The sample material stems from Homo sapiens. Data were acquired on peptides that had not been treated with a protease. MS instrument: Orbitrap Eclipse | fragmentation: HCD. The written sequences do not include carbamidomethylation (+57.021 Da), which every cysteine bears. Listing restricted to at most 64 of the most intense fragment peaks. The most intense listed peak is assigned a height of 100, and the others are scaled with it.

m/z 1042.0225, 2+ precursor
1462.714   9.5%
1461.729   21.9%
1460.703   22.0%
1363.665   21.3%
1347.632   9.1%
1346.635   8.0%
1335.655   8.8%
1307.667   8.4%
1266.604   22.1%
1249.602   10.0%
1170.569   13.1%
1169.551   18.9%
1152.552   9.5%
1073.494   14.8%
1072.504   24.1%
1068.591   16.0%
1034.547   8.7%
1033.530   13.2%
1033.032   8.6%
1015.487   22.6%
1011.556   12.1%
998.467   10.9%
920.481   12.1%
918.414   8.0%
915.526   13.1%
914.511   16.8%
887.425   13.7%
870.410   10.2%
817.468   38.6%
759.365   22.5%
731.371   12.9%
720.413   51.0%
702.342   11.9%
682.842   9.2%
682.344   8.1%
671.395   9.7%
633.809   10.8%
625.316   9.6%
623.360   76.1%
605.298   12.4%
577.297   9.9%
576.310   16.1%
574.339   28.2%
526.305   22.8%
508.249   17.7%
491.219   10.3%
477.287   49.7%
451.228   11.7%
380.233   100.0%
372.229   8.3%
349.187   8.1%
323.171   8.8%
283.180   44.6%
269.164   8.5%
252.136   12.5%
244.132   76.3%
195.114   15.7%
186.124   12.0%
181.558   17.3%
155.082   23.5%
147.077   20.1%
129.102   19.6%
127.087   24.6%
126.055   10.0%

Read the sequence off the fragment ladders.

The precursor sits at m/z 1042.0225 with charge 2+, so the neutral mass is 2082.030 Da.

y ions: C-terminus first, starting mass water plus a proton (19.018):
y1 147.077: +128.059 = Q
y2 244.132: +97.055 = P
y3 372.229: +128.097 = K
y5 526.305: +154.076 = a gap (could be G + P, in either order)
y6 623.360: +97.055 = P
y7 720.413: +97.053 = P
y8 817.468: +97.055 = P
y9 914.511: +97.043 = P
y10 1011.556: +97.045 = P
y11 1068.591: +57.035 = G
MH+ exceeds the last y ion by 1014.45, corresponding to a gap (residues unknown)

b ladder, read from the N-terminal end, beginning with a proton (1.007):
b2 155.082: +154.075 = a gap (could be G + P, in either order)
b3 252.136: +97.054 = P
b5 508.249: +256.113 = tentatively Q + Q
b ion 759.365: +251.116 = a gap (could be H + N, in either order)
b ion 887.425: +128.060 = Q
b ion 1015.487: +128.062 = Q
b ion 1072.504: +57.017 = G
b ion 1169.551: +97.047 = P
b ion 1266.604: +97.053 = P
b ion 1363.665: +97.061 = P
b ion 1460.703: +97.038 = P

Result: [154.075 Da]P[256.113 Da][251.116 Da]QQGPPPPP[154.076 Da]KPQ, incomplete where a mass is shown.

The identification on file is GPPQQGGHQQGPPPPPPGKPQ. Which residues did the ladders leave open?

154.075 Da is GP, whose residues add up to 154.074.
256.113 Da is QQ, whose residues add up to 256.117.
251.116 Da is GGH, whose residues add up to 251.102.
154.076 Da is PG, whose residues add up to 154.074.
Total: 2082.040 Da calculated, 2082.030 Da from the precursor.

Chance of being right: 0.99
Fragment assignments: y1 (147.08) | y2 (244.13) | y3 (372.23) | y5 (526.31) | y6 (623.36) | y7 (720.41) | y8 (817.47) | y9 (914.51) | y10 (1011.56) | y11 (1068.59) | y14++ (731.37) | b2 (155.08) | b3 (252.14) | b5 (508.25) | b8 (759.37) | b9 (887.43) | b10 (1015.49) | b11 (1072.50) | b12 (1169.55) | b13 (1266.60) | b13++ (633.81) | b14 (1363.67) | b14++ (682.34) | b15 (1460.70) | b19++ (920.48) | y13-NH3 (1307.67) | b5-NH3 (491.22) | b9-NH3 (870.41) | b10-NH3 (998.47) | b12-NH3 (1152.55) | b13-NH3 (1249.60) | b14-NH3 (1346.64) | a2 (127.09) | parent-H2O++ (1033.03) | parent-NH3++ (1033.53) | int(GK) (186.12) | int(PP) (195.11) | int(PGK) (283.18) | int(PPGK) (380.23) | int(PPPGK) (477.29) | int(PPPPGK) (574.34) | b14++ iso1 (682.84) | b14-NH3 iso1 (1347.63)